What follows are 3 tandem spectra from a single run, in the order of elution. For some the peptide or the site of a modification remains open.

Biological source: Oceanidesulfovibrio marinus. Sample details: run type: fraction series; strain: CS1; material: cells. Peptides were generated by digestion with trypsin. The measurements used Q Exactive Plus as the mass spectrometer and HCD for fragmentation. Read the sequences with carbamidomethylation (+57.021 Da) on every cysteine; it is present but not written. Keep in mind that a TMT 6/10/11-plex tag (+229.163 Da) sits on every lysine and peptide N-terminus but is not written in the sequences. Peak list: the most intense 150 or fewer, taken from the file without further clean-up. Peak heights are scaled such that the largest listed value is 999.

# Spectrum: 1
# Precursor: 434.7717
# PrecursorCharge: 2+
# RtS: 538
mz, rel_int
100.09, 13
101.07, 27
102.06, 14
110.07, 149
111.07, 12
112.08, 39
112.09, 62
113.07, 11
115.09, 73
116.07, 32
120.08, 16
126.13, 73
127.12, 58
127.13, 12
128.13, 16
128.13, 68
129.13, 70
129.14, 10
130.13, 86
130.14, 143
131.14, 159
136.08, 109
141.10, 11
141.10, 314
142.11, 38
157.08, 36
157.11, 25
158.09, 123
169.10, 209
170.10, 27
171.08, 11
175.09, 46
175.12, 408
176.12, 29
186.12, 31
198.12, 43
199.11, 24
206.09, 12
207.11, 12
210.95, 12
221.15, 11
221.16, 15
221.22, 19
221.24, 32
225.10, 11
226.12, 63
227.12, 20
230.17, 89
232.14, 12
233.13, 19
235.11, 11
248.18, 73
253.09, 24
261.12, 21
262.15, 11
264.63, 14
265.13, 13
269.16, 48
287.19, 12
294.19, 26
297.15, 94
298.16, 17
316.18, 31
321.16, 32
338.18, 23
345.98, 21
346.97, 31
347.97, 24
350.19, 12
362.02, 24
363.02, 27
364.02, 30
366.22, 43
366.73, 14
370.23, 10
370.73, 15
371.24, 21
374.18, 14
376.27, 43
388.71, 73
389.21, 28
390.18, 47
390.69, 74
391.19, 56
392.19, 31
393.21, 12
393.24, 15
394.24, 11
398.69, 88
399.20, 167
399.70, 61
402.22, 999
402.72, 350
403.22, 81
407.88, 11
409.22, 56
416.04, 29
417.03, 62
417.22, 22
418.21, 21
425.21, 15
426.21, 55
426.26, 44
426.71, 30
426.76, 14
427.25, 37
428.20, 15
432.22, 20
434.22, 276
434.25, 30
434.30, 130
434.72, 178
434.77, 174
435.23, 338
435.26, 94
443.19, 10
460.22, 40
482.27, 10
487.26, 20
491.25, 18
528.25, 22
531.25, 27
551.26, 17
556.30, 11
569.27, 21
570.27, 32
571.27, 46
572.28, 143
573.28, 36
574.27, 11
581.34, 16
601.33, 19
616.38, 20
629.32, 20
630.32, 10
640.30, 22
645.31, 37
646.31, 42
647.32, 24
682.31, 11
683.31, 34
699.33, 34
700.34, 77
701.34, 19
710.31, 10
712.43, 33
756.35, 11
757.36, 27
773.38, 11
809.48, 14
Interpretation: not identified

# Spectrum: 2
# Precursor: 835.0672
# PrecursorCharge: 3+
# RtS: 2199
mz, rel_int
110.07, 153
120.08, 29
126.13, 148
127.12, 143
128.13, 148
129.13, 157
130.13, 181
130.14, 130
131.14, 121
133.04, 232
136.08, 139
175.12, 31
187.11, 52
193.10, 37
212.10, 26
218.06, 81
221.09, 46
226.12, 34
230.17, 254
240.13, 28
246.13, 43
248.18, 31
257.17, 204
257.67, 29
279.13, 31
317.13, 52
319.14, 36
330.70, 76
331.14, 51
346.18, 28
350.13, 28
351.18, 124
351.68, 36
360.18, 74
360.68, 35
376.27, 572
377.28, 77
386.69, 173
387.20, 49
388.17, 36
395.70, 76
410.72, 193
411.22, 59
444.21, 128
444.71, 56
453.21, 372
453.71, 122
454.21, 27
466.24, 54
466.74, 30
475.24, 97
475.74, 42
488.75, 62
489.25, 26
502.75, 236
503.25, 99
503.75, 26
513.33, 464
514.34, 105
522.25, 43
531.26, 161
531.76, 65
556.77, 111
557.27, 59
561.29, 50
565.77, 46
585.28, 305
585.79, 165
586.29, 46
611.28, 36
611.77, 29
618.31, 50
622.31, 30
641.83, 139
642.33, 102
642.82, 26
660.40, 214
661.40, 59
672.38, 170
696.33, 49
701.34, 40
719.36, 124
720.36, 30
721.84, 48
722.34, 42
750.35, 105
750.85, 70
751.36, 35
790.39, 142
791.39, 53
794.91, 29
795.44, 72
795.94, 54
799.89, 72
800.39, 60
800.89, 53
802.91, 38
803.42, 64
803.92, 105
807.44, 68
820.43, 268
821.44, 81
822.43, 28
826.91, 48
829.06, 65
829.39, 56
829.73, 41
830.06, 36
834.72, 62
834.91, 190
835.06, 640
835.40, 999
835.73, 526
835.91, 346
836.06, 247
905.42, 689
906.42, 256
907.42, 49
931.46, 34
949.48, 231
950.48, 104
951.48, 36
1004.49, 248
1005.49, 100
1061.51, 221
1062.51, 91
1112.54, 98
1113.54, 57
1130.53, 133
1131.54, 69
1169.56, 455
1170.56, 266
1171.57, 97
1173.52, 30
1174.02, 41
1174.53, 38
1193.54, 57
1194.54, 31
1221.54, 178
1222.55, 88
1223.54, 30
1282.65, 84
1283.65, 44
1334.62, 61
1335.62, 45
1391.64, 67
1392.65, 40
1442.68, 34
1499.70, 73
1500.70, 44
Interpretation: Q(-nh3)GYGTADVGCIGYECFHK
Conf.: 0.70
Peak labels:
p(3+) isotope	835.40
b7	905.42
p(3+)	835.06
y1	376.27
p(3+) 2nd isotope	835.73
y2	513.33
y7	1169.56
y7(2+)	585.28
y4	820.43
y7 isotope	1170.56
b7 isotope	906.42
cleaved tag	230.17
b8	1004.49
p(3+) 3rd isotope	836.06
imm. C(cam)	133.04
y5	949.48
b9	1061.51
y3	660.40
y2(2+)	257.17
y4(2+)	410.72
reporter	130.13
b10	1221.54
y7(2+) isotope	585.79
reporter	129.13
imm. H	110.07
reporter	128.13
reporter	126.13
reporter	127.12
b6	790.39
y8(2+)	641.83
imm. Y	136.08
reporter	130.14
b5	719.36
reporter	131.14
y6(2+)	556.77
y10(2+)	750.35
y2 isotope	514.34
y5 isotope	950.48
y8(2+) isotope	642.33
b8 isotope	1005.49
y6	1112.54
y7 2nd isotope	1171.57
y5(2+)	475.24
b9 isotope	1062.51
b10 isotope	1222.55
y8	1282.65
y4 isotope	821.44
int GC	218.06
y1 isotope	377.28
y3(2+)	330.70
y10	1499.70
y11(2+)	799.89
y10(2+) isotope	750.85
b12	1391.64
p-18(3+)	829.06
b11	1334.62
y11(2+) isotope	800.39
y4(2+) isotope	411.22
y3 isotope	661.40
y6(2+) isotope	557.27
y6 isotope	1113.54
a10	1193.54
p-18(3+) isotope	829.39
y5-18(2+)	466.24
y11(2+) 2nd isotope	800.89
b6 isotope	791.39
int VGC	317.13
int GCI	331.14
b3	561.29
b4	618.31
b7 2nd isotope	907.42
y9(2+)	721.84
y7(2+) 2nd isotope	586.29
int GY	221.09
b11 isotope	1335.62
y8 isotope	1283.65
y10 isotope	1500.70
y9(2+) isotope	722.34
y5(2+) isotope	475.74
p-18(3+) 2nd isotope	829.73
b12 isotope	1392.65
b5-18	701.34
int GY-28	193.10
int GCIG	388.17
y5 2nd isotope	951.48
p-18(3+) 3rd isotope	830.06
y10(2+) 2nd isotope	751.36
y9	1442.68
y5-18	931.46
a10 isotope	1194.54
b5 isotope	720.36
y5-18(2+) isotope	466.74
y2(2+) isotope	257.67
imm. F	120.08
int GYE	350.13
y4 2nd isotope	822.43
y8(2+) 2nd isotope	642.82

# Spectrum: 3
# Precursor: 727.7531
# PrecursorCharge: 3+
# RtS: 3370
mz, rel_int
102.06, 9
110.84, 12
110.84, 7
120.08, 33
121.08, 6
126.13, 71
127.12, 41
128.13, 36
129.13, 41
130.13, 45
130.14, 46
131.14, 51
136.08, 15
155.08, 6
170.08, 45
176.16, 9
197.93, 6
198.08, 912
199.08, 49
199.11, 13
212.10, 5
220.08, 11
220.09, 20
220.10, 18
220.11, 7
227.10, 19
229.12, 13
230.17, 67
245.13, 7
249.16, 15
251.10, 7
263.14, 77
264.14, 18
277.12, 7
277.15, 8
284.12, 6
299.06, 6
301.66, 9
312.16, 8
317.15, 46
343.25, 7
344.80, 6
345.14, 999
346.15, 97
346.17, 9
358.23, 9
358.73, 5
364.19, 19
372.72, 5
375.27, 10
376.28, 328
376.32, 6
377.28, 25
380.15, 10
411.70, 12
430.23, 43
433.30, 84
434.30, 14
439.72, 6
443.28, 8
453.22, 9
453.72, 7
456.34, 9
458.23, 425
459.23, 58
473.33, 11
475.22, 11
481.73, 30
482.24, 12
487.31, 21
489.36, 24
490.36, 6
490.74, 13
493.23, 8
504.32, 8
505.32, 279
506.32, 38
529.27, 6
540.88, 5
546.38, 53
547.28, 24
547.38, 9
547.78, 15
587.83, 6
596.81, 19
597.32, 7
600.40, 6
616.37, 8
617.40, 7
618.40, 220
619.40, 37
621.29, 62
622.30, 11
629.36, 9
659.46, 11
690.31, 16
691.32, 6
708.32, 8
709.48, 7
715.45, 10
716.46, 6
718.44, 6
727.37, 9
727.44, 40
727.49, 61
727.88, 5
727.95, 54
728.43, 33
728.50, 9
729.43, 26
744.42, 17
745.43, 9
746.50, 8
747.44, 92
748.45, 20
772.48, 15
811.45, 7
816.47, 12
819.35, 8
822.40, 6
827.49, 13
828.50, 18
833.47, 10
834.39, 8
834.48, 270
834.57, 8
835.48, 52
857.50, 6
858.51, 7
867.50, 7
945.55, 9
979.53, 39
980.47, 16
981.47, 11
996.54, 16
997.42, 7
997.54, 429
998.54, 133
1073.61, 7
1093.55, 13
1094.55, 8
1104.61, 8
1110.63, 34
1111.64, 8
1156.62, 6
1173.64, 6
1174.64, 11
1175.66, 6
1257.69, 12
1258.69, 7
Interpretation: M(ox)PYNATGLVELSLLGK at M+1
Conf.: 0.90
Molecular formula: C93[13C]8H168N20[15N]2O28S
Explained intensity: 15%
Peak labels:
y1	376.28
y2	433.30
reporter	126.13
cleaved tag	230.17
y3	546.38
reporter	131.14
reporter	130.14
reporter	130.13
reporter	127.12
reporter	129.13
reporter	128.13
y1 isotope	377.28
b7	980.47
imm. Y	136.08
y2 isotope	434.30
b8	1093.55
y4	659.46
b7 isotope	981.47
imm. E	102.06
y3 isotope	547.38
y5	746.50
b8 isotope	1094.55
b5	822.40